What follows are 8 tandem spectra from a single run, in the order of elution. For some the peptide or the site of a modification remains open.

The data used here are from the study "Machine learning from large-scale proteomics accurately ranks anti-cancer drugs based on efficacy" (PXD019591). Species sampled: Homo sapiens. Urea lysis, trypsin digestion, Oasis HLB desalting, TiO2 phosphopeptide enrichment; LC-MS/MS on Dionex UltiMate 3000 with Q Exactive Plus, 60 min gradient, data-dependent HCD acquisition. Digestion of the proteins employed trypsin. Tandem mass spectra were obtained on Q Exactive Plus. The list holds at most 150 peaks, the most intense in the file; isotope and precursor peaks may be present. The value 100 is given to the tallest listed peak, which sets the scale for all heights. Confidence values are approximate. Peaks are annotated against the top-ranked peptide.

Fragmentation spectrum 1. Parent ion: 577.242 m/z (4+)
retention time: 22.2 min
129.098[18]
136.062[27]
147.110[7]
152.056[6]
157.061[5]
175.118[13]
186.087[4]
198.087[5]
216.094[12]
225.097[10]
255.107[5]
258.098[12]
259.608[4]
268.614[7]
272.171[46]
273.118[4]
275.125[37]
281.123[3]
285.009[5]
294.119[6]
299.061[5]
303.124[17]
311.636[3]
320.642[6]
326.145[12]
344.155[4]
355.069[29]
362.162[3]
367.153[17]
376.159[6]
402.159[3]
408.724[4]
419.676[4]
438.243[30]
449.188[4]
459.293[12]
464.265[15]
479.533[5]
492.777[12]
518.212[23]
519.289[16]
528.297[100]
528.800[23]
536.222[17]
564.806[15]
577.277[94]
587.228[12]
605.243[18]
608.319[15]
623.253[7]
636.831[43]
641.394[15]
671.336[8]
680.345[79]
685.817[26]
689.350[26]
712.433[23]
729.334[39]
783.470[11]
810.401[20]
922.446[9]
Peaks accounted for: 175.118 y_1 +R, 272.171 y_2 +P, 275.125 b_2 +HH, 449.188 b_4 +SS, 225.097 b_4++, 536.222 b_5 +S, 268.614 b_5++, 623.253 b_6 +S, 376.159 b_7++ +Q, 419.676 b_8++ +S, 438.243 y_4-H3PO4, 685.817 y_12-H3PO4++, 729.334 y_13-H3PO4++, 216.094 b_4-H2O++, 518.212 b_5-H2O, 259.608 b_5-H2O++, 605.243 b_6-H2O, 303.124 b_6-H2O++, 367.153 b_7-H2O++, 255.107 int. QSG-H2O, 273.118 int. QSG
Top hit: HHSSSSQSGSSIQRHS(ph)PS(ph)PR, 85%
Order not fixed by the main ion series: G9-S18

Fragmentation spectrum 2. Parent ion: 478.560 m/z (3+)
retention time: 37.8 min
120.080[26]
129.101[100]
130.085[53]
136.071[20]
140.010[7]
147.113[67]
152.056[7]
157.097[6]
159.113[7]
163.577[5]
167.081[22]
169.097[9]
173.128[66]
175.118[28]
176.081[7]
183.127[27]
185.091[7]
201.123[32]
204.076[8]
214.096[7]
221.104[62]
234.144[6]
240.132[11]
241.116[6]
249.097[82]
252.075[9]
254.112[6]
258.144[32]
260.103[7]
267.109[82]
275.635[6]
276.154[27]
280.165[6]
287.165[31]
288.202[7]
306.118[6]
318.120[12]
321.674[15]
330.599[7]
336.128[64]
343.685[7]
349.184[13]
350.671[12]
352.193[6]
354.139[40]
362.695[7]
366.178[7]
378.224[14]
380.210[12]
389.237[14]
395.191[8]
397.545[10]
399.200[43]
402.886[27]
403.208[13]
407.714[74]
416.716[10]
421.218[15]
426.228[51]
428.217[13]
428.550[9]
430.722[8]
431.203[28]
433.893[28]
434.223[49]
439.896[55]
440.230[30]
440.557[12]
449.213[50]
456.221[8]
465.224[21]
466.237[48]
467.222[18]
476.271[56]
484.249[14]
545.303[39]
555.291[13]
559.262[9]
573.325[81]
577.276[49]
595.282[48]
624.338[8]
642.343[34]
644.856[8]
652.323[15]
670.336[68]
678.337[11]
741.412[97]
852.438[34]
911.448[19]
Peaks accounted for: 147.113 y_1 +K, 276.154 y_2 +E, 389.237 y_3 +L, 476.271 y_4 +S, 573.325 y_5 +P, 287.165 y_5++, 267.109 b_2 +EH, 354.139 b_3 +S, 467.222 b_4 +L, 595.282 b_5 +Q, 129.101 y_1-H2O, 130.085 y_1-NH3, 258.144 y_2-H2O, 642.343 y_6-H3PO4, 321.674 y_6-H3PO4++, 741.412 y_7-H3PO4, 249.097 b_2-H2O, 336.128 b_3-H2O, 449.213 b_4-H2O, 577.276 b_5-H2O, 157.097 int. PS-CO, 167.081 int. PS-H2O, 173.128 int. SL-CO, 185.091 int. PS, 201.123 int. SL, 466.237 int. HSLQ
Top hit: EHSLQVS(ph)PSLEK, 99%
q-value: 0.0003
Order not fixed by the main ion series: E1-H2, V6-S7

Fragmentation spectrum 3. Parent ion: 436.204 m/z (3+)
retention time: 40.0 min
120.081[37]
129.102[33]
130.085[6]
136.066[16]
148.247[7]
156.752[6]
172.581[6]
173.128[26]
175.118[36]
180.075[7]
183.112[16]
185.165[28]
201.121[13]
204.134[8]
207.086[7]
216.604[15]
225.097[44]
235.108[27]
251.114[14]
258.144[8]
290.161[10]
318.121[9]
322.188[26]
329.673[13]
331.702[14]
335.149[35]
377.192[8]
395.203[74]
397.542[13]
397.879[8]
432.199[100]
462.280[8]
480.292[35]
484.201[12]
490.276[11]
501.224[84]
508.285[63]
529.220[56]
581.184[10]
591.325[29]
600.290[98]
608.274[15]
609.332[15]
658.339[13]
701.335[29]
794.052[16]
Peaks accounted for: 175.118 y_1 +R, 335.149 y_2 +C(cam), 432.199 y_3 +P, 216.604 y_3++, 225.097 b_2 +HS, 395.203 b_4 +LG, 508.285 b_5 +L, 609.332 b_6 +T, 318.121 y_2-NH3, 501.224 y_4-H3PO4, 581.184 y_4-H2O, 251.114 y_4-H3PO4++, 600.290 y_5-H3PO4, 701.335 y_6-H3PO4, 207.086 b_2-H2O, 377.192 b_4-H2O, 490.276 b_5-H2O, 591.325 b_6-H2O, 480.292 a_5, 173.128 int. SL-CO, 183.112 int. SL-H2O, 201.121 int. SL, 258.144 int. SLG
Top hit: HSLGLTVS(ph)PC(cam)R, 99%
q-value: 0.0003
Order not fixed by the main ion series: H1-S2, L3-G4, V7-S8

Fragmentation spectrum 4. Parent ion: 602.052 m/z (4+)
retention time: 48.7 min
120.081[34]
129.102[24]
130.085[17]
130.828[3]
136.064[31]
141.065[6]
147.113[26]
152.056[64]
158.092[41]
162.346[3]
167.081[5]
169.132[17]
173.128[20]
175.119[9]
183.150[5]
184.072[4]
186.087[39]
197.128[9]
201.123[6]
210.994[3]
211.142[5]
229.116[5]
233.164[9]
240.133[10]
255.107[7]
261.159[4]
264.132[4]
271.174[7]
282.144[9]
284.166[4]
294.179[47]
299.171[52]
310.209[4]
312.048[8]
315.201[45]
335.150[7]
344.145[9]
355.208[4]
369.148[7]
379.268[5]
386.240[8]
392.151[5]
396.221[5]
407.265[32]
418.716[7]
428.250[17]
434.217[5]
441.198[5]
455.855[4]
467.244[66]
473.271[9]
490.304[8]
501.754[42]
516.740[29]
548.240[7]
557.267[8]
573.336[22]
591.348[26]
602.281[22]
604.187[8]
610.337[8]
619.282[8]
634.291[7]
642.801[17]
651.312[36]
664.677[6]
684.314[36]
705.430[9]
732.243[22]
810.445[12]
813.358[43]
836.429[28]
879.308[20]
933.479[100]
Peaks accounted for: 147.113 y_1 +K, 315.201 y_3 +PA, 386.240 y_4 +A, 473.271 y_5 +S, 610.337 y_6 +H, 836.429 y_8 +PE, 418.716 y_8++, 933.479 y_9 +P, 467.244 y_9++, 186.087 b_2 +NA, 299.171 b_3 +L, 396.221 b_4 +P, 705.430 b_7 +PVL, 129.102 y_1-H2O, 130.085 y_1-NH3, 201.123 y_2-NH3, 501.754 y_10-H3PO4++, 651.312 y_13-H3PO4++, 282.144 b_3-NH3, 158.092 a_2, 271.174 a_3, 169.132 int. PV-CO, 183.150 int. LP-CO, 197.128 int. PV, 211.142 int. LP, 240.133 int. APA, 294.179 int. PPV, 407.265 int. LPPV, 619.282 int. PPEHSA
Top hit: NALPPVLTTVNGQS(ph)PPEHSAPAK, 99%
Order not fixed by the main ion series: N1-A2, P5-L7, T8-S14, P16-E17, P21-A22

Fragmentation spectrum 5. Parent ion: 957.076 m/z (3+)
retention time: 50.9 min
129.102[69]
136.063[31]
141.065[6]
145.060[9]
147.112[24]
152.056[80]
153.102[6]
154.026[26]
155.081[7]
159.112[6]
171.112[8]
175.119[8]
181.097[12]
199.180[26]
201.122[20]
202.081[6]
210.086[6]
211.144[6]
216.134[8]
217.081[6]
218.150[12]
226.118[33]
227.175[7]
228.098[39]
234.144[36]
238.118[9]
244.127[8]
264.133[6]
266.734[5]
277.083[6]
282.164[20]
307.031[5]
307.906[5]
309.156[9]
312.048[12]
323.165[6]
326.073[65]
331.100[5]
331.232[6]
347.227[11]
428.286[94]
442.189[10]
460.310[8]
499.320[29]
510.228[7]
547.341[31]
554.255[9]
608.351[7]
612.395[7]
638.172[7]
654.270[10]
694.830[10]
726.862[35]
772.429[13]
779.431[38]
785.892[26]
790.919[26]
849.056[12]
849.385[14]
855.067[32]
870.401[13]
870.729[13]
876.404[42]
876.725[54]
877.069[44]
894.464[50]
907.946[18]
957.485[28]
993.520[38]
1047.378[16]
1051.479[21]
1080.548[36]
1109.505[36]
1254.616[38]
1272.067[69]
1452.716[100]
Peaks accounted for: 147.112 y_1 +K, 234.144 y_2 +S, 347.227 y_3 +L, 460.310 y_4 +L, 547.341 y_5 +S, 779.431 y_7 +TM, 894.464 y_8 +D, 993.520 y_9 +V, 1080.548 y_10 +S, 1254.616 y_12 +SS, 1452.716 y_14 +PT, 726.862 y_14++, 790.919 y_15++ +K, 1109.505 y_20++, 145.060 b_2 +SG, 326.073 b_3 +T(ph), 129.102 y_1-H2O, 216.134 y_2-H2O, 228.098 b_3-H3PO4, 554.255 b_6-H3PO4, 442.189 int. PTQD
Top hit: SGT(ph)PTQDEM(ox)MDKPTSSSVDTMSLLSK, 50%; or SGT(ph)PTQDEMM(ox)DKPTSSSVDTMSLLSK, 45%
Too few site-determining ions to place the modification firmly.

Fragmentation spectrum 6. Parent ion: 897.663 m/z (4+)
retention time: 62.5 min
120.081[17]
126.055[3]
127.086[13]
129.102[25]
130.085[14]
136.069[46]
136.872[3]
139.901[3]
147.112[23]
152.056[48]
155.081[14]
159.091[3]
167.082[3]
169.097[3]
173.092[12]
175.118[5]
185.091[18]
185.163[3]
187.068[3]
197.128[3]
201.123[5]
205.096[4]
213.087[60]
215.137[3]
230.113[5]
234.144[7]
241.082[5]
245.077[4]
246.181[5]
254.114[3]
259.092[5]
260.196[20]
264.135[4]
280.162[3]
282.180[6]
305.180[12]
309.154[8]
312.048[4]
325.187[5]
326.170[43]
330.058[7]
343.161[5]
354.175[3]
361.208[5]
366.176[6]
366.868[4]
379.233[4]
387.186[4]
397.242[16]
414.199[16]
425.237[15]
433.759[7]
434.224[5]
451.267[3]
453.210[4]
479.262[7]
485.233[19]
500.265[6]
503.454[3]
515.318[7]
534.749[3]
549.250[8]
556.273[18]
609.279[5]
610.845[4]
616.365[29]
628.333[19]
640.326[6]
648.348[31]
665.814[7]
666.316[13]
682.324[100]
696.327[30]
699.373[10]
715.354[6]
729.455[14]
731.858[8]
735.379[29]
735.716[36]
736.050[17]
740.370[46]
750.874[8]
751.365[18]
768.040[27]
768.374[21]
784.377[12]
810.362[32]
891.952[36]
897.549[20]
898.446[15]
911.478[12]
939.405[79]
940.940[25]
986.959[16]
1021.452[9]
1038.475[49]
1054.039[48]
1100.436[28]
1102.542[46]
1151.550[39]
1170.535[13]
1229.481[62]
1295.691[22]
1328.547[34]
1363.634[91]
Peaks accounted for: 147.112 y_1 +K, 260.196 y_2 +L, 616.365 y_6, 729.455 y_7 +L, 433.759 y_8++ +H, 1295.691 y_13, 648.348 y_13++, 731.858 y_14++ +S(ph), 940.940 y_18++, 1151.550 y_22++, 768.040 y_22+++, 387.186 b_3 +KEE, 500.265 b_4 +L, 628.333 b_6 +GA, 715.354 b_7 +S, 129.102 y_1-H2O, 130.085 y_1-NH3, 740.370 y_15-H3PO4++, 891.952 y_18-H3PO4++, 1054.039 y_21-H3PO4++, 185.091 b_3-H2O++, 784.377 b_8-H3PO4, 309.154 int. PPN, 325.187 int. PNL, 366.176 int. GPPN, 479.262 int. PPNLG, 120.081 F immonium, 768.374 y_22+++ isotope
Top hit: KEELGASS(ph)PSYGPPNLGFVDS(ph)PSSGTHLGGLELK, 80%; or KEELGASSPS(ph)YGPPNLGFVDS(ph)PSSGTHLGGLELK, 5%
Too few site-determining ions to place the modification firmly.

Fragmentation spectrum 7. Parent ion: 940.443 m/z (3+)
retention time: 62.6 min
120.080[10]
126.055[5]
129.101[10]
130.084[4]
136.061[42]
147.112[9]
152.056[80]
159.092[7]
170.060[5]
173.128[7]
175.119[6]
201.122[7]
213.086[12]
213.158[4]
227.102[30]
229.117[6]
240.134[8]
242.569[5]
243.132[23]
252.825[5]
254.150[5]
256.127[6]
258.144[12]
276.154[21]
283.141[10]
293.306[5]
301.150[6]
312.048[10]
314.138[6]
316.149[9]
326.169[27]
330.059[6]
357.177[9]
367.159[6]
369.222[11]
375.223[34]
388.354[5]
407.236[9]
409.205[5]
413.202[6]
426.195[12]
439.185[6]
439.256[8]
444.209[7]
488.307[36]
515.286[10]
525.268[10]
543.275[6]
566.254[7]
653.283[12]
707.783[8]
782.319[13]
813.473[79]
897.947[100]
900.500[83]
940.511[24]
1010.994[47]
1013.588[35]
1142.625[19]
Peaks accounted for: 147.112 y_1 +K, 276.154 y_2 +E, 375.223 y_3 +V, 488.307 y_4 +I, 813.473 y_7 +PEV, 407.236 y_7++, 900.500 y_8 +S, 1013.588 y_9 +L, 1142.625 y_10 +E, 243.132 b_2 +LE, 357.177 b_3 +N, 444.209 b_4 +S, 543.275 b_5 +V, 129.101 y_1-H2O, 130.084 y_1-NH3, 258.144 y_2-H2O, 897.947 y_16-H3PO4++, 1010.994 y_18-H3PO4++, 426.195 b_4-H2O, 525.268 b_5-H2O, 173.128 int. LS-CO, 201.122 int. LS, 213.086 int. PD, 213.158 int. VI, 227.102 int. PE, 229.117 int. DI, 256.127 int. SAP, 283.141 int. NSV-H2O, 301.150 int. NSV, 326.169 int. PDI, 413.202 int. SPEV, 439.256 int. PEVI
Top hit: LENSVSAPEPDIS(ph)EEELSPEVIVEK, 99%
Order not fixed by the main ion series: L1-E2, S6-E15, P19-V21

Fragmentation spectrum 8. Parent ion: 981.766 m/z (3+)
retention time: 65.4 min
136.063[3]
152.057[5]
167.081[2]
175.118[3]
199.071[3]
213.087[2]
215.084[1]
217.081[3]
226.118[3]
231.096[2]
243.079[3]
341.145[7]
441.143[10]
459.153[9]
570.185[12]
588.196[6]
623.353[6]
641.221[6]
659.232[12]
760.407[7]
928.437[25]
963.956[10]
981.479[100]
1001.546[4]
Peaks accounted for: 175.118 y_1 +R, 623.353 y_5, 760.407 y_6 +H, 1001.546 y_8 +QL, 928.437 y_15++, 963.956 y_16++ +A, 243.079 b_2 +(pyro)-QM, 459.153 b_4 +DT, 588.196 b_5 +E, 659.232 b_6 +A, 441.143 b_4-H2O, 570.185 b_5-H2O, 641.221 b_6-H2O, 215.084 a_2, 199.071 int. DT-H2O, 213.087 int. TE-H2O, 217.081 int. DT, 226.118 int. PQ, 231.096 int. TE, 341.145 int. PQD
Top hit: (pyro)-QMDTEAAASEAPQDVTY(ph)AQLHSFTLR, 75%; or (pyro)-QMDTEAAASEAPQDVT(ph)YAQLHSFTLR, 10%
Too few site-determining ions to place the modification firmly.